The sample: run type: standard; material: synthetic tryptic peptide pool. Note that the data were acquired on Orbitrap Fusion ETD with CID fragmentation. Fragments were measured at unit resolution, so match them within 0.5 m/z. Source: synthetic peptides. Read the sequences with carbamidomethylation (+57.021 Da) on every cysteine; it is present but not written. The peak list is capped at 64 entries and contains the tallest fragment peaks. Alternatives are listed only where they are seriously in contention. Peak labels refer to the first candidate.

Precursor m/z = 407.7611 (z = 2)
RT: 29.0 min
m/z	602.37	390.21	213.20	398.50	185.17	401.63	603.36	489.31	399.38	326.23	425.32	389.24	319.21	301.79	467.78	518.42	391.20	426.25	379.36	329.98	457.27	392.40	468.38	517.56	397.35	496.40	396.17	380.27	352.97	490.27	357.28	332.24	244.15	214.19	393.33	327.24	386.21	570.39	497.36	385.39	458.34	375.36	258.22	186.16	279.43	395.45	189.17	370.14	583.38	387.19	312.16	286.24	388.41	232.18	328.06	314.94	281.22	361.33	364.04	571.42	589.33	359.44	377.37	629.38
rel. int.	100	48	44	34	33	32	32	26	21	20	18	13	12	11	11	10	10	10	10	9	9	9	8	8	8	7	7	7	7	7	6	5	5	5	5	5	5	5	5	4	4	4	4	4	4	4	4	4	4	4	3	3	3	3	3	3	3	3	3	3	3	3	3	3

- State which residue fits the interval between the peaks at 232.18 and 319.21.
  The observed gap, 87.03, agrees with the residue mass of serine (S), 87.03.

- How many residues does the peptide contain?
  It contains 8 residues.

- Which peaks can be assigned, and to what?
  185.17 = a2 | 213.20 = b2 | 232.18 = y2 | 301.79 = y6(2+) | 319.21 = y3 | 326.23 = b3 | 390.21 = y4 | 391.20 = y4+i | 397.35 = a4 | 398.50 = parent-H2O(2+) | 425.32 = b4 | 468.38 = a5 | 489.31 = y5 | 490.27 = y5+i | 496.40 = b5 | 583.38 = b6 | 602.37 = y6 | 603.36 = y6+i

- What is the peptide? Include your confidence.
  LVLVASGR
Estimated probability: 99%

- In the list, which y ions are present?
  y2, y3, y4, y5 and y6.

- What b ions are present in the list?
  b2, b3, b4, b5 and b6.